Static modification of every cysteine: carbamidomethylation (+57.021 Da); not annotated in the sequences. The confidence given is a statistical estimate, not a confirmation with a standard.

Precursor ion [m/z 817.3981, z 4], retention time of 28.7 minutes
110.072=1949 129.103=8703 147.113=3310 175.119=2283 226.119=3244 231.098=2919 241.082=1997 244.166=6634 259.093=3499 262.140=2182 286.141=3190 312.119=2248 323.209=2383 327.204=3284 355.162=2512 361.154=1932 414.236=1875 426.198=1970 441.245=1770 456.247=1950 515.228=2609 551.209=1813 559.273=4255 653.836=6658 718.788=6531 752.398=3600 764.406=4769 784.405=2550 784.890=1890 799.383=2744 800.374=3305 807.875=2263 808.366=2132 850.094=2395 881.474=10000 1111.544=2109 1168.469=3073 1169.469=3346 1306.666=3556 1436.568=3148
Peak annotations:
147.113	y1 +K
262.140	y2 +D
559.273	y5 +PAE
881.474	y8 +PPK
441.245	y8++
1306.666	y12
653.836	y12++
1111.544	y22++
850.094	y25+++ +PTK
784.890	y31++++
259.093	b2 +EE
129.103	y1-H2O
241.082	b2-H2O
312.119	b3-H2O
231.098	a2
323.209	internal-PPK
327.204	internal-PTK
355.162	internal-EPQ
426.198	internal-PQEA
Peptide: EEASTSLPTKPTQGASSASEPQEAPPKPAEDK isolated at M+1
P(correct): 0.90
PTMs: none; Intensity explained: 51%; Bond coverage: 9 of 31; Measured neutral mass: 3265.563 Da (M+1 peak)

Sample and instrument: The sample was taken from Homo sapiens. The sample: material: liver tissue; method: LC-MS/MS, Q Exactive HF. Protein cleavage by trypsin. Spectra were acquired by HCD fragmentation.